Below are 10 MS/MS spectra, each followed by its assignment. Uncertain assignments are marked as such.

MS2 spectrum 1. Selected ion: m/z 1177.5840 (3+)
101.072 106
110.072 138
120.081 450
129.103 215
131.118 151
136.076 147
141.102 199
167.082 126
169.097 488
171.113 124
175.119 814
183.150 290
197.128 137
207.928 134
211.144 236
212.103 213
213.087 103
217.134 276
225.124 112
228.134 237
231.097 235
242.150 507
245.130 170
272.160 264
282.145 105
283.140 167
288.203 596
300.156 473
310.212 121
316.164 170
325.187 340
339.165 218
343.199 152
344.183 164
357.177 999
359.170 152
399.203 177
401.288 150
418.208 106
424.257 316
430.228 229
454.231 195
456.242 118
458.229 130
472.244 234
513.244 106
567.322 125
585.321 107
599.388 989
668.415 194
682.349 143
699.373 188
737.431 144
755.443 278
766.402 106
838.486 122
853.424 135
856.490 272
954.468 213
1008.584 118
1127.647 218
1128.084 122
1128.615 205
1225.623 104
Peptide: LQTEINPIVNPFATATGDSSTFGTLTSS(+79.97)PTLIR isolated at M+1
Estimated confidence: 0.85
Lower-ranked matches: -
Marked peaks:
101.072: imm Q
120.081: imm F
175.119: y1
183.150: internal PI-CO
211.144: internal PI
212.103: internal NP
213.087: internal TE-H2O
217.134: internal PF-CO
225.124: b2-NH3
228.134: internal IN
231.097: internal TE
242.150: b2
245.130: internal PF
272.160: internal GTL
288.203: y2
310.212: internal PIV
316.164: internal PFA
325.187: b3-H2O
339.165: internal EIN-H2O
343.199: b3
344.183: internal TEI
357.177: internal EIN
359.170: internal NPF
401.288: y3
418.208: y7-H2O^2+
424.257: internal NPIV
454.231: b4-H2O
458.229: internal TEIN
472.244: b4
567.322: b5-H2O
585.321: b5
599.388: y5
668.415: y6-H3PO4
682.349: b6-NH3
699.373: b6
755.443: y7-H3PO4
853.424: y7
856.490: y8-H3PO4
954.468: y8
1008.584: b9
1127.647: y11-H3PO4
1225.623: y11

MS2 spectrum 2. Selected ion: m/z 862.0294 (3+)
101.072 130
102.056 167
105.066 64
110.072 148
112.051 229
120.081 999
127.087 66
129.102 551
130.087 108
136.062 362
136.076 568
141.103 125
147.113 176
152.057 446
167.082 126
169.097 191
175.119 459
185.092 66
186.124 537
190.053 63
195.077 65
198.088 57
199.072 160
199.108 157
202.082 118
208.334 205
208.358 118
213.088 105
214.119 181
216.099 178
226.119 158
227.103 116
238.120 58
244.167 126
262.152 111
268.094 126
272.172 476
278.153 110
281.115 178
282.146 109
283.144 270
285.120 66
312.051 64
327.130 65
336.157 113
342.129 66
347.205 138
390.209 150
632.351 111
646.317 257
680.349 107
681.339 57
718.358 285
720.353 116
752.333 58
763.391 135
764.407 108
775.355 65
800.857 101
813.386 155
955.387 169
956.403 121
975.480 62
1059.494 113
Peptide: SQSEQAIAS(+79.97)PHDEM(+15.99)SLEPSDTAR isolated at M+2
Estimated confidence: 0.65
Lower-ranked matches: SQS(+79.97)EQAIASPHDEM(+15.99)SLEPSDTAR isolated at M+2 - 0.20
Marked peaks (top candidate):
101.072: imm Q
102.056: imm E
110.072: imm H
175.119: y1
198.088: b2-H2O
199.072: b2-NH3
216.099: b2
285.120: b3-H2O
347.205: y3
646.317: y6
752.333: y13^2+
775.355: y7
800.857: y14^2+
975.480: y9

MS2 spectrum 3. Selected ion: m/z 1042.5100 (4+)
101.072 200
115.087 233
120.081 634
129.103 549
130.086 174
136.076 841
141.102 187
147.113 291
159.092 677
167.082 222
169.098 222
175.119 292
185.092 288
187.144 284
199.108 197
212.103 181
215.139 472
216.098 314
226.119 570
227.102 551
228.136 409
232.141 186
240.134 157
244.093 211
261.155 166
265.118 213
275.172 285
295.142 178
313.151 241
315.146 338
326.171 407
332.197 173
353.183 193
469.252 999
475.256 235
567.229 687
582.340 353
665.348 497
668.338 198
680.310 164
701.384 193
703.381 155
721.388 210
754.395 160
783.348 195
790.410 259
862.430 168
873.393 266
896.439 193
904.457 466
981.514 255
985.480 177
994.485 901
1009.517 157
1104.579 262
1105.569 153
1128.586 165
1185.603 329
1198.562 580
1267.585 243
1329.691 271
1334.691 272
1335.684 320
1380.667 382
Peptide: TLITGSQPLPS(+79.97)PLNASFNQGSM(+15.99)FPSPAPQSLGQMLAEGAK isolated at M+1
Estimated confidence: 0.35
Lower-ranked matches: TLITGSQPLPSPLNASFNQGSM(+15.99)FPS(+79.97)PAPQSLGQMLAEGAK isolated at M+1 - 0.05
Marked peaks (top candidate):
101.072: imm Q
120.081: imm F
129.103: y1-H2O
130.086: y1-NH3
147.113: y1
187.144: a2
215.139: b2
275.172: y3
475.256: y5
665.348: y13^2+
701.384: b7
904.457: y9
1104.579: y11
1329.691: y13

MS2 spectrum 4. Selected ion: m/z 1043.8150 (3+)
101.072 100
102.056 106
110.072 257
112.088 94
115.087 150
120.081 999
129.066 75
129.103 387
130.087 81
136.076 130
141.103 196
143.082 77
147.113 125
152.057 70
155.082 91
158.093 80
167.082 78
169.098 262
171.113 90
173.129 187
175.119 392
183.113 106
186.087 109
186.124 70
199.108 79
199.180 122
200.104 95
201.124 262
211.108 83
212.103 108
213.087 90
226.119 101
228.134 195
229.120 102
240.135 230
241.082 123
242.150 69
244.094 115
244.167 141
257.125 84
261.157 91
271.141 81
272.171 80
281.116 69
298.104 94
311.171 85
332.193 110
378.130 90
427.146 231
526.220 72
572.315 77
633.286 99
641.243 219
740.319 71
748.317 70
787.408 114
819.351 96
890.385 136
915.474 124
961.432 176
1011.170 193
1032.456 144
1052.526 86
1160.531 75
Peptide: VPS(+79.97)PVNTTVFDDFVQGALQAAAADEEAER isolated at M+2
Estimated confidence: 0.65
Lower-ranked matches: VPSPVNT(+79.97)TVFDDFVQGALQAAAADEEAER isolated at M+2 - 0.10; VPSPVNTT(+79.97)VFDDFVQGALQAAAADEEAER isolated at M+2 - 0.10
Marked peaks (top candidate):
101.072: imm Q
102.056: imm E
112.088: imm R-NH3
120.081: imm F
158.093: y1-NH3
175.119: y1
242.150: internal GAL
257.125: internal QGA
271.141: internal QAA
311.171: internal PVN
378.130: internal FDD
633.286: y5
748.317: y6
819.351: y7
890.385: y8
961.432: y9
1032.456: y10
1160.531: y11

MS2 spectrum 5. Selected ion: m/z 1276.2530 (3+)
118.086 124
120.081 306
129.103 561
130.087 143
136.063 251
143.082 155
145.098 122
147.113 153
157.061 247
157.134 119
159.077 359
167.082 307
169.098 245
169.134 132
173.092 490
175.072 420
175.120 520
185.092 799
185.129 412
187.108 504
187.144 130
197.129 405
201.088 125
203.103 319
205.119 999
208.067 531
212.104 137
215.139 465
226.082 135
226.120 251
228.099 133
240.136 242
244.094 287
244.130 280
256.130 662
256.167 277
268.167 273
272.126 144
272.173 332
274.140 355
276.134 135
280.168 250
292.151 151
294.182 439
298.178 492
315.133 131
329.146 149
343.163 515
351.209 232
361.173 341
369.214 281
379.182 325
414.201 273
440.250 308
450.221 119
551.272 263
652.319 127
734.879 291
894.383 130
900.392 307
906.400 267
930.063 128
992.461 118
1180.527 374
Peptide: LTTSDDNGGAASGS(+79.97)PTTEKVTDTTGSTTAALALTTASSSV isolated at M+2
Estimated confidence: 0.25
Lower-ranked matches: LTTSDDNGGAAS(+79.97)GSPTTEKVTDTTGSTTAALALTTASSSV isolated at M+2 - 0.10; LTTSDDN(+0.98)GGAAS(+79.97)GSPTTEKVTDTTGSTTAALALTTASSSV isolated at M+1 - 0.05
Marked peaks (top candidate):
118.086: y1
187.108: y2-H2O
187.144: a2
197.129: b2-H2O
205.119: y2
215.139: b2
226.120: internal TAA-H2O
244.130: internal TAA
256.167: internal AAL
274.140: y3-H2O
292.151: y3
298.178: b3-H2O
361.173: y4-H2O
379.182: y4
450.221: y5
551.272: y6
652.319: y7

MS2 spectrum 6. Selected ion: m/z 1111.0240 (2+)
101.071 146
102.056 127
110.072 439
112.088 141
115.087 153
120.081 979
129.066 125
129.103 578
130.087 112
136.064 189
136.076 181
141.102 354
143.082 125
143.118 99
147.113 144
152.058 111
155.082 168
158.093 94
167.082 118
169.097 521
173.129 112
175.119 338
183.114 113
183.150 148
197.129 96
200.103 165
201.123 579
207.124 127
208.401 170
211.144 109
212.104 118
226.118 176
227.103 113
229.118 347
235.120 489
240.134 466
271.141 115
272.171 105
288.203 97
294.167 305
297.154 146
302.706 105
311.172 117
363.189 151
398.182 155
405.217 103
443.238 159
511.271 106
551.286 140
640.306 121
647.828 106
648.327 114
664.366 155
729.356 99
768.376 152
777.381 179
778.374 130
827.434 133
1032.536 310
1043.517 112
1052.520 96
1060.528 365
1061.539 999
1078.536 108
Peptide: RHS(+79.97)NVSNPSVPHYLEQFK isolated at M+2
Estimated confidence: 0.60
Lower-ranked matches: RHSNVS(+79.97)NPSVPHYLEQFK isolated at M+2 - 0.25; RHSNVSNPS(+79.97)VPHYLEQFK isolated at M+2 - 0.05
Marked peaks (top candidate):
101.071: imm Q
102.056: imm E
110.072: imm H
112.088: imm R-NH3
120.081: imm F
129.103: y1-H2O
130.087: y1-NH3
136.076: imm Y
147.113: y1
294.167: b2
363.189: b3-H3PO4
398.182: internal PHY
405.217: y3-NH3
551.286: y4
640.306: internal PHYLE
647.828: b12-H3PO4^2+
648.327: b12-H3PO4^2+ isotope
664.366: y5
729.356: b13-H3PO4^2+
777.381: b7-H3PO4
827.434: y6
1043.517: y8-H2O
1060.528: b10-H3PO4
1061.539: y8

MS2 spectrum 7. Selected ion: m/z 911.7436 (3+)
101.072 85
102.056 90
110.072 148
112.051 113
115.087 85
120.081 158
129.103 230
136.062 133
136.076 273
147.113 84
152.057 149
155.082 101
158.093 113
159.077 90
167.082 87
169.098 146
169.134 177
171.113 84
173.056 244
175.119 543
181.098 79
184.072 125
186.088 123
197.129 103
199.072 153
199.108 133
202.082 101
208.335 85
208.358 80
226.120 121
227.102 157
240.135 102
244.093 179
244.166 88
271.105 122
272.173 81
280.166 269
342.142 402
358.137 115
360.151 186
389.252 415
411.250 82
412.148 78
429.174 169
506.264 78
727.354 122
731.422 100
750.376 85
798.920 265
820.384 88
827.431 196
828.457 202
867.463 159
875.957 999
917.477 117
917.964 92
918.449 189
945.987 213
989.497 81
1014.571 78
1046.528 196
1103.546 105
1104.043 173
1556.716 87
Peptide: DGANANGGSGT(+79.97)PGPGGAAGMARPGIGDLTR isolated at M+1
Estimated confidence: 0.90
Lower-ranked matches: -
Marked peaks:
155.082: internal PG
158.093: y1-NH3
171.113: internal GI
173.056: b2
175.119: y1
184.072: internal GGS-H2O
186.088: internal AN
202.082: internal GGS
244.093: b3
358.137: b4
389.252: y3
412.148: b5-NH3
429.174: b5
798.920: y17^2+
827.431: y18^2+
828.457: y8
875.957: y19^2+
917.477: y20-H3PO4^2+
945.987: y21-H3PO4^2+
989.497: y22-H3PO4^2+
1046.528: y24-H3PO4^2+
1103.546: y25-H3PO4^2+
1104.043: y25-H3PO4^2+ isotope

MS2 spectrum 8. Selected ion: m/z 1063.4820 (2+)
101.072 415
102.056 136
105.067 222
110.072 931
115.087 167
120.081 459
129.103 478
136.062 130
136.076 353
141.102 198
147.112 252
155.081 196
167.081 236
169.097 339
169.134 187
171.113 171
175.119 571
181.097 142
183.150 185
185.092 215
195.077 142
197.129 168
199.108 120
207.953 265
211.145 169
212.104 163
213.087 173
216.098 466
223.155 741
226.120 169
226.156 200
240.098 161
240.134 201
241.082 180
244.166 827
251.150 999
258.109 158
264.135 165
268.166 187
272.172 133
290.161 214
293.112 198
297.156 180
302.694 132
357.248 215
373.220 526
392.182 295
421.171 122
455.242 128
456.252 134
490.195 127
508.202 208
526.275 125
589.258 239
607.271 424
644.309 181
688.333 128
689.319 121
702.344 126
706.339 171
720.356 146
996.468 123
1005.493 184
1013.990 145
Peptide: HLGFAEEASMGAATPTT(+79.97)PTR isolated at M+1
Estimated confidence: 0.20
Lower-ranked matches: HLGFAEEAS(+79.97)MGAATPTTPTR isolated at M+1 - 0.05
Marked peaks (top candidate):
102.056: imm E
110.072: imm H
120.081: imm F
175.119: y1
223.155: a2
251.150: b2
290.161: b3-H2O
373.220: y3
455.242: b4
456.252: y4-H3PO4
526.275: b5
1013.990: prec-H3PO4^2+

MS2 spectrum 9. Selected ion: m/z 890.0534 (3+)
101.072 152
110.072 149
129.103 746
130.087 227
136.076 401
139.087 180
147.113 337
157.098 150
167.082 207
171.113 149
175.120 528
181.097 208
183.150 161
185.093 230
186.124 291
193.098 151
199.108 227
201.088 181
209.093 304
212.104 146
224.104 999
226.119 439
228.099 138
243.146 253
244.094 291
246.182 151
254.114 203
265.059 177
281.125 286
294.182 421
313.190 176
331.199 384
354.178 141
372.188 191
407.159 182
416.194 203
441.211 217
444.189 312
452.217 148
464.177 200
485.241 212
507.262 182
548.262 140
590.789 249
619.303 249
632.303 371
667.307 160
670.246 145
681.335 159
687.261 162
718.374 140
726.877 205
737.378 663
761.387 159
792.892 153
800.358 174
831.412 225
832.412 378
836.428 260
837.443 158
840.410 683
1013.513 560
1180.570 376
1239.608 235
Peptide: S(+79.97)PGGYQDIPTPIT(+79.97)PNHNVAMNQR isolated at M+1
Estimated confidence: 0.98
Lower-ranked matches: -
Marked peaks:
101.072: imm Q
110.072: imm H
136.076: imm Y
167.082: b2-H3PO4
175.120: y1
212.104: internal PGG
224.104: b3-H3PO4
265.059: b2
281.125: b4-H3PO4
407.159: internal YQD
444.189: b5-H3PO4
464.177: internal GYQD
485.241: y8^2+
548.262: y4
590.789: y10^2+
619.303: y5
632.303: y11-H3PO4^2+
718.374: y6
737.378: y13-H3PO4^2+
800.358: b8-H3PO4
832.412: y7
836.428: y15-H3PO4^2+
1180.570: y10

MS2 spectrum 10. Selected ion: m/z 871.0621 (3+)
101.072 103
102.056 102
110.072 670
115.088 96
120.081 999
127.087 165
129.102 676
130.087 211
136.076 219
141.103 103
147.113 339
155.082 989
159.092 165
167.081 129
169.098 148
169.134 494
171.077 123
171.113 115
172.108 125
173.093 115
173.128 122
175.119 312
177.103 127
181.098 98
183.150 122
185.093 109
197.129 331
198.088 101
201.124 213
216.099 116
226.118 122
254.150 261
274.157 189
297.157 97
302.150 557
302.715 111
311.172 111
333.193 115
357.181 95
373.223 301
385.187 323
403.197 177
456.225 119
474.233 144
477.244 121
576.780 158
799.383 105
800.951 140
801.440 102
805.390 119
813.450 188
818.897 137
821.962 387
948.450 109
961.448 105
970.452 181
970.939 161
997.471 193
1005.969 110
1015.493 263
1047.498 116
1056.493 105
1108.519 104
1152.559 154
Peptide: VPGFTATSDGAVAADHPDRTS(+79.97)GSWK isolated at M+1
Estimated confidence: 0.55
Lower-ranked matches: VPGFTATSDGAVAADHPDRT(+79.97)SGSWK isolated at M+1 - 0.30
Marked peaks (top candidate):
110.072: imm H
120.081: imm F
129.102: y1-H2O
130.087: y1-NH3
147.113: y1
159.092: imm W
169.134: a2
197.129: b2
254.150: b3
302.150: internal PGF
333.193: y2
403.197: y3-NH3
474.233: internal PGFTA
477.244: y4
576.780: y10-H3PO4^2+
818.897: y16-H3PO4^2+
970.452: y19-H3PO4^2+
1005.969: y20-H3PO4^2+
1015.493: y9-H3PO4
1056.493: y21-H3PO4^2+
1152.559: y10-H3PO4

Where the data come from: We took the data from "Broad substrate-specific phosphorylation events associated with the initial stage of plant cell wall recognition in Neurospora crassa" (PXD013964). The sample under study is from Neurospora crassa. Enzymatic digestion was performed using trypsin. Which instrument? Q Exactive.